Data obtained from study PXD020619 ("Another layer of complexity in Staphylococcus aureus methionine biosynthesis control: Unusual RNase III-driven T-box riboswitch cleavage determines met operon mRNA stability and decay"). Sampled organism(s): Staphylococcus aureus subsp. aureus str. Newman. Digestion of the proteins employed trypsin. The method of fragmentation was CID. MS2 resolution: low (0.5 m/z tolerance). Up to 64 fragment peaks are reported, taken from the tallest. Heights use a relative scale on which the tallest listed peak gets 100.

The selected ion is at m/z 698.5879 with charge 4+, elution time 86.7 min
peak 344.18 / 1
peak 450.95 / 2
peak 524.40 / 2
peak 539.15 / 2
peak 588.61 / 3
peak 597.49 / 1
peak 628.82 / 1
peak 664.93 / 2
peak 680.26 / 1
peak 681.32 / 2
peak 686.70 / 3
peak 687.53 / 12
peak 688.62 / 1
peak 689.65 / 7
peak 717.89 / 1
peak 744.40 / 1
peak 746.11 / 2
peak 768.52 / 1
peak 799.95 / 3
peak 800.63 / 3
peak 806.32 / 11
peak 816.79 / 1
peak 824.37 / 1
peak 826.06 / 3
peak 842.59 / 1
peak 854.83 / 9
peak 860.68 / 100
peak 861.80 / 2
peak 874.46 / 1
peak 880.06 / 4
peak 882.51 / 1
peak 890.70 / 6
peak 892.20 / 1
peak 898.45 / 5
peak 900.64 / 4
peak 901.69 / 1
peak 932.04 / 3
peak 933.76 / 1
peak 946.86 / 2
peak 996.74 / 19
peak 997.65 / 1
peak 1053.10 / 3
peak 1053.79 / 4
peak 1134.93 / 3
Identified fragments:
y4 524.40
y5 687.53
y6 800.63
y20^3 806.32
y21^3 860.68
y22^3 898.45
b16^2 932.04
b17^2 996.74
b17^3 664.93
b18^2 1053.10
b19^2 1134.93
b22^3 880.06
y21-H2O^3 or y21-NH3^3 854.83
y5 iso1 688.62
Candidates:
1. VIYPVAHGEGHYYC[Carbamidomethyl]TDEIYQQLK[Label:13C(6)15N(2)]: 0.99
Chemical formula: C121[13C]6H183N29[15N]2O38S; Intensity explained: 74%; Cleavages seen: 8 of 22; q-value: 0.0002; Observed mass: 2790.322 Da; Order not shown by the fragments: P4-D16, Q20-L22